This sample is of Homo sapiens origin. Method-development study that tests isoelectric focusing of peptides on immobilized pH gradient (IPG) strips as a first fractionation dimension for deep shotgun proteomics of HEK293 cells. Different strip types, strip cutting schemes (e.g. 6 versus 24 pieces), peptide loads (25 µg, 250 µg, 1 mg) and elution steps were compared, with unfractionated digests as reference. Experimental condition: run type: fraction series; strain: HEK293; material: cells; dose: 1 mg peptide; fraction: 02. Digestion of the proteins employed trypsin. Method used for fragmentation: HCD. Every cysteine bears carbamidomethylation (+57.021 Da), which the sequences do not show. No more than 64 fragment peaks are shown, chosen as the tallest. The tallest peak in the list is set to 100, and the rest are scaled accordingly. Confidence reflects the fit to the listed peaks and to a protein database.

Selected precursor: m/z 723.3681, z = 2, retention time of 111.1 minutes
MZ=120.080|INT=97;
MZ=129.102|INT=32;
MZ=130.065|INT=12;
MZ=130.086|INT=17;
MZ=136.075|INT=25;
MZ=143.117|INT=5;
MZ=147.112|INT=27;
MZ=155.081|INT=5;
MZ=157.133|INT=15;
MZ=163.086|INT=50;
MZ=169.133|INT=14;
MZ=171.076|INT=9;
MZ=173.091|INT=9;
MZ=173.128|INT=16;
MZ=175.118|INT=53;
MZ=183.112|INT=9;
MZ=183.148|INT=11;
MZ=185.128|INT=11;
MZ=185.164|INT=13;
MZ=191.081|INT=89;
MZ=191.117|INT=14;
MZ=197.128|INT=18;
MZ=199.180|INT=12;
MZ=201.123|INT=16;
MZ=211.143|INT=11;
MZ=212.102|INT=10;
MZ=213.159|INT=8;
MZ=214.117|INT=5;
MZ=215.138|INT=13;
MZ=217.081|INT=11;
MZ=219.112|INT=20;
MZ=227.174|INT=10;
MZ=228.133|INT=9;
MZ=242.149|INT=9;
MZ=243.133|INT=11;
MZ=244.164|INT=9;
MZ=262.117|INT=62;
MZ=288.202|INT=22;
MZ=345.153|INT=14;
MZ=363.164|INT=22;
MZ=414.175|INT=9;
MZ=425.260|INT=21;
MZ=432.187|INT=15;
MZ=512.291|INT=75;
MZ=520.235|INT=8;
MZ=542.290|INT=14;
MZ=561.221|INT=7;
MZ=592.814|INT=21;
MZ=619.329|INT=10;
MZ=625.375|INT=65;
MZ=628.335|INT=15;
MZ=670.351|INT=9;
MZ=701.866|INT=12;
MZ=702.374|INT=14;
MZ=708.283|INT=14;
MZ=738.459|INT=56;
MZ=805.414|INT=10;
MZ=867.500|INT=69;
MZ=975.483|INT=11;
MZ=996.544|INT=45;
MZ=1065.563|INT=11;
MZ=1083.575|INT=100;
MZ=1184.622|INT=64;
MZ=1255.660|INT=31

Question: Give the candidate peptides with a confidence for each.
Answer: (+43.01)-FATSEELLSHLR (confidence 99%)

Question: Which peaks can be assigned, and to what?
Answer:
120.080  immonium F
155.081  int. AT-H2O
163.086  a1
173.091  int. AT
173.128  int. LS-CO
175.118  y1
183.112  int. LS-H2O
191.081  b1
199.180  int. LL-CO
201.123  int. LS
215.138  int. EL-CO
217.081  int. SE
227.174  int. LL
243.133  int. EL
262.117  b2
288.202  y2
345.153  b3-H2O
363.164  b3
425.260  y3
432.187  b4-H2O
512.291  y4
542.290  y9^2
592.814  y10^2
619.329  y11-H2O^2
625.375  y5
628.335  y11^2
708.283  b6
738.459  y6
867.500  y7
996.544  y8
1065.563  y9-H2O
1083.575  y9
1184.622  y10
1255.660  y11

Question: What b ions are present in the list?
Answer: b1, b2, b3 and b6.

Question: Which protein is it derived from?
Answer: Zinc finger protein 503 (ZNF503, Q96F45), residues 529 to 540; number of other genes with the same peptide: 1.

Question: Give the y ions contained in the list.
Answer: y1, y2, y3, y4, y5, y6, y7, y8, y9, y10 and y11.